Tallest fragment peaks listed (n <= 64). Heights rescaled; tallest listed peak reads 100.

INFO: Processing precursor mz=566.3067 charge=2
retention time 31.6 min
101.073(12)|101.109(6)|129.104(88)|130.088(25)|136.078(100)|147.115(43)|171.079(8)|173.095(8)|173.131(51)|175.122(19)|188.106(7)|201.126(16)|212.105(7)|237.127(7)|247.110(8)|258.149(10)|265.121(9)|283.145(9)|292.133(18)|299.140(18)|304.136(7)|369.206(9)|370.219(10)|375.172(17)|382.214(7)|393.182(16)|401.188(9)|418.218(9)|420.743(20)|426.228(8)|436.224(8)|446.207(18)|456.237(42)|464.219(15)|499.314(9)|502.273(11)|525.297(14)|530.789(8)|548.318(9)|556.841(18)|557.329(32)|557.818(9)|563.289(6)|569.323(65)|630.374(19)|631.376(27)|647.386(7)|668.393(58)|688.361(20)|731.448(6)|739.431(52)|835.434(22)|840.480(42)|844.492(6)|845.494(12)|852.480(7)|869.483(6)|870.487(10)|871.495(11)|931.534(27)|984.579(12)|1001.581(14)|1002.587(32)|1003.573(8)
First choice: AGYTAVISH[Carbamidomethyl]R - probable
Monoisotopic mass: 1130.5833 Da | Precursor mass error: +13.8 ppm | Intensity explained: 52% | Protein: Enolase (eno, A0A1D2K5L8) | Position in protein: 360-369 | Species: Brochothrix thermosphacta | Measured neutral mass: 1130.599 Da | Residues whose order the peaks leave open: none
Ions assigned:
immonium Y 136.078
y4 569.323
y5 668.393
y6 739.431
internal IS-CO 173.131
y3 456.237
y7 840.480
y7++ 420.743
y1 175.122
b5-H2O 446.207
b3 292.133
b4-H2O 375.172
internal IS 201.126
b4 393.182
b5 464.219
a2 101.073
y8++ 502.273
y6++ 370.219
y2 369.206
internal YT 265.121
internal YT-H2O 247.110
y9++ 530.789
internal TA 173.095
a5 436.224
internal YT-CO 237.127
b6 563.289

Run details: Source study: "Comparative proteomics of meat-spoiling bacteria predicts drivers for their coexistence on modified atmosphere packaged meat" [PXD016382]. Conditions of this sample: material: bacterial cells; medium: meat simulation medium; time: exponential growth phase. Enzymatic digestion was performed using trypsin. Note that the data were acquired on Q Exactive HF-X with HCD fragmentation.